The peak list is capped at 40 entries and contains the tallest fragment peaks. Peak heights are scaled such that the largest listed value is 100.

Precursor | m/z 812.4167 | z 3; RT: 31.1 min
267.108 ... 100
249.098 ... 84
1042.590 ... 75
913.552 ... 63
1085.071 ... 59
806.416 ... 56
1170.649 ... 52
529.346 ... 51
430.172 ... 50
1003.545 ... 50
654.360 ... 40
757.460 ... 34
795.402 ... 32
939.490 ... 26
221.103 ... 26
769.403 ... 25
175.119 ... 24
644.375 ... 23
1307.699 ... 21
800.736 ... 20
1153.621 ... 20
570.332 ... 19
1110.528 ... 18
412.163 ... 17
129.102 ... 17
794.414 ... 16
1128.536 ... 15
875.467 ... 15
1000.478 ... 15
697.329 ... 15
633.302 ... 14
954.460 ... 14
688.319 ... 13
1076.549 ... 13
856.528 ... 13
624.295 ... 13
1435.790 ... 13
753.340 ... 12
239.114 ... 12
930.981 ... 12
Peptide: EHYKEELAQHQEGVLDIIQR, 0.99
Modified residues: none
Observed mass: 2434.228 Da
Residues the ladder does not order: E5-A8, I17-Q19
Annotated peaks:
267.108 ... 100 b2
249.098 ... 84 b2-H2O
1042.590 ... 75 y9
913.552 ... 63 y8
1085.071 ... 59 y18++
806.416 ... 56 prec-H2O+++
1170.649 ... 52 y10
529.346 ... 51 y4
430.172 ... 50 b3
1003.545 ... 50 y17++
654.360 ... 40 y11++
757.460 ... 34 y6
795.402 ... 32 none
939.490 ... 26 y16++
221.103 ... 26 none
769.403 ... 25 y19+++
175.119 ... 24 y1
644.375 ... 23 y5
1307.699 ... 21 y11
800.736 ... 20 none
1153.621 ... 20 none
570.332 ... 19 none
1110.528 ... 18 b9-H2O
412.163 ... 17 b3-H2O
129.102 ... 17 none
794.414 ... 16 none
1128.536 ... 15 b9
875.467 ... 15 none
1000.478 ... 15 b8
697.329 ... 15 b11++
633.302 ... 14 b10++
954.460 ... 14 none
688.319 ... 13 b11-H2O++
1076.549 ... 13 y18-NH3++
856.528 ... 13 y7
624.295 ... 13 b10-H2O++
1435.790 ... 13 none
753.340 ... 12 b12-NH3++
239.114 ... 12 a2
930.981 ... 12 y16-NH3++

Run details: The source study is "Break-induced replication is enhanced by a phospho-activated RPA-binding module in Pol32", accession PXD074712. Organisms in this study: Escherichia coli and Saccharomyces cerevisiae. The study asks whether the Pol32 subunit of DNA polymerase delta contains a phosphorylation-regulated RPA-binding module that promotes break-induced replication. Recombinant Trx-Pol32 RBM fusion protein, expressed in E. coli, was phosphorylated in vitro by different TAP-tagged yeast kinases. Phosphorylation sites were then mapped by mass spectrometry. Sample conditions: material: recombinant Trx-Pol32 RBM (aa 248-264) fusion protein expressed in E. coli; treatment: in vitro kinase reaction with TAP-tagged Cdc7. Digestion enzyme: trypsin. The mass spectrometer used was Orbitrap Exploris 480, with HCD as the fragmentation method.